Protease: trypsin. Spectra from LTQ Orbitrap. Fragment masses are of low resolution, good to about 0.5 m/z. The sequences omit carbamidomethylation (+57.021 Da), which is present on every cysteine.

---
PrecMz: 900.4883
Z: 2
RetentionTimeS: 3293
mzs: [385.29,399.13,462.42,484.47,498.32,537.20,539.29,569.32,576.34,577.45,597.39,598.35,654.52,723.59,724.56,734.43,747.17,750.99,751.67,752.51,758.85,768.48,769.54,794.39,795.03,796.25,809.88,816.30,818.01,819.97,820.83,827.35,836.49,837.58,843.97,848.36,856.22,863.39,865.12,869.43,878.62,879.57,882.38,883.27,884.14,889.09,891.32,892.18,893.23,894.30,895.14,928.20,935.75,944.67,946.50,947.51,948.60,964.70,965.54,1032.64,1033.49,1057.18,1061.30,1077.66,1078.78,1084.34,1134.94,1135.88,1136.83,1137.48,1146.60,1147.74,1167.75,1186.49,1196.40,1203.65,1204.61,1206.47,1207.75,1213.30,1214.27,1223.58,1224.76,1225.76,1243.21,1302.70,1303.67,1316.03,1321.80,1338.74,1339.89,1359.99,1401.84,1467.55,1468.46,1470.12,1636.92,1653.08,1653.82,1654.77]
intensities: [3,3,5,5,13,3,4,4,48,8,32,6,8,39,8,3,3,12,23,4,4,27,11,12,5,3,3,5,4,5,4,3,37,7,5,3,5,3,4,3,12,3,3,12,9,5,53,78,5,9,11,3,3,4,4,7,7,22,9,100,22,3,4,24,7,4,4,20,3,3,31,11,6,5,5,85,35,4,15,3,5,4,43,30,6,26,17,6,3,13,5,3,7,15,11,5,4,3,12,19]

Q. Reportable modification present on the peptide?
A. No, none to report.

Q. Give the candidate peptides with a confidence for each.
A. IVADVVGNPVLFNEWK, probability 99%

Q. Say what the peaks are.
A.
m/z 462.42: y3
m/z 576.34: y4
m/z 836.49: y6
m/z 1032.64: y8
m/z 1146.60: y9
m/z 1203.65: y10
m/z 1302.70: y11
m/z 1401.84: y12
m/z 794.39: y14(2+)
m/z 843.97: y15(2+)
m/z 498.32: b5
m/z 597.39: b6
m/z 654.52: b7
m/z 768.48: b8
m/z 964.70: b10
m/z 1077.66: b11
m/z 1224.76: b12
m/z 1338.74: b13
m/z 1653.82: b15
m/z 946.50: b10-H2O
m/z 947.51: b10-NH3
m/z 1207.75: b12-NH3
m/z 1321.80: b13-NH3
m/z 1636.92: b15-NH3
m/z 569.32: a6
m/z 891.32: precursor-H2O(2+)
m/z 577.45: y4 isotope
m/z 598.35: b6 isotope
m/z 769.54: b8 isotope
m/z 965.54: b10 isotope
m/z 1033.49: y8 isotope
m/z 1078.78: b11 isotope
m/z 1147.74: y9 isotope
m/z 1204.61: y10 isotope
m/z 1225.76: b12 isotope
m/z 1303.67: y11 isotope
m/z 1339.89: b13 isotope

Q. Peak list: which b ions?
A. b5, b6, b7, b8, b10, b11, b12, b13 and b15.

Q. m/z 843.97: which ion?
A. The signal at m/z 843.97 corresponds to y15(2+), namely the last 15 residues (VADVVGNPVLFNEWK), charge 2+.